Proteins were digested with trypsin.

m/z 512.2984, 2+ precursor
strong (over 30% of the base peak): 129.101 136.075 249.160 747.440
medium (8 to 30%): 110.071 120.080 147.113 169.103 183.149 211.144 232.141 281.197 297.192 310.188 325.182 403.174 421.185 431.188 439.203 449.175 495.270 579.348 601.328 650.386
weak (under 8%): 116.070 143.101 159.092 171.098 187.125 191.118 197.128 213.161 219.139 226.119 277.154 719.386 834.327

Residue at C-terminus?
It is lysine (K).

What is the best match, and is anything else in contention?
* YLPAGVLYK - 98%

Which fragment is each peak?
mz,ion
129.101,y1-H2O
136.075,imm. Y
147.113,y1
183.149,internal-LP-CO
211.144,internal-LP
213.161,internal-VL
226.119,internal-PAG
249.160,a2
277.154,b2
579.348,y5
601.328,b6
650.386,y6
747.440,y7